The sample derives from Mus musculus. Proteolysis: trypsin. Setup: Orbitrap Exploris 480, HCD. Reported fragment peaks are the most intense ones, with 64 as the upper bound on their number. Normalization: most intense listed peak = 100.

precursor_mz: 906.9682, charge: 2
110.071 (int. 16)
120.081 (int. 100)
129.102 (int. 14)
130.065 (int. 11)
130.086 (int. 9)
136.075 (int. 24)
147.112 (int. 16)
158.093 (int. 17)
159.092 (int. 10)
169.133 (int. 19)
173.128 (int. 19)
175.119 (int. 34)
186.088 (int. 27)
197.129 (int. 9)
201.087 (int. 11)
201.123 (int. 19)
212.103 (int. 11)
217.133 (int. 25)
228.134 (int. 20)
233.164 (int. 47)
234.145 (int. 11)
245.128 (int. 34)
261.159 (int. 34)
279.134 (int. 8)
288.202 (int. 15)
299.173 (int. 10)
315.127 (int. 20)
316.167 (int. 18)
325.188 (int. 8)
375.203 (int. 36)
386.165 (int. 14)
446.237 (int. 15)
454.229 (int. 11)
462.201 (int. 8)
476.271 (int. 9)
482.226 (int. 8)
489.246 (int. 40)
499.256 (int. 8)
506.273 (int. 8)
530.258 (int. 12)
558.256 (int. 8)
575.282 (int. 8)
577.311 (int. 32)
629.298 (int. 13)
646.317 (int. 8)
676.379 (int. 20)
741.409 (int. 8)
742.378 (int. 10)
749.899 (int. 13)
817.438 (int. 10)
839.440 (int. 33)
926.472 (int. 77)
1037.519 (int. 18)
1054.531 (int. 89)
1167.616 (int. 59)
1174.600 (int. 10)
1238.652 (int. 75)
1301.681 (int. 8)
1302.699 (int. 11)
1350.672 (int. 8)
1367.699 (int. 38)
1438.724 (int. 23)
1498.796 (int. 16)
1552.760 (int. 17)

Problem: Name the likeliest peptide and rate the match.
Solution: FLNAEALQSYVAW(diox)LR
Conf.: 0.90

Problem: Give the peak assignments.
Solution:
imm(F) 120.08
imm(Y) 136.08
y1-NH3 158.09
imm(W) 159.09
y1 175.12
int(NA) 186.09
int(AE) 201.09
int(LN) 228.13
a2 233.16
b2 261.16
y2 288.20
int(LNA) 299.17
int(NAE) 315.13
b3 375.20
int(NAEA) 386.17
b4 446.24
y3-NH3 489.25
y3 506.27
b5-NH3 558.26
b5 575.28
y4 577.31
b6-NH3 629.30
b6 646.32
y5 676.38
b7-NH3 742.38
y6 839.44
y7 926.47
y8 1054.53
y9 1167.62
y10 1238.65
y11-NH3 1350.67
y11 1367.70
y12 1438.72
y13 1552.76

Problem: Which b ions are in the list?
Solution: b2, b3, b4, b5 and b6.

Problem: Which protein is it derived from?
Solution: Myb-binding protein 1A (Mybbp1a, Q7TPV4), residues 395 to 409.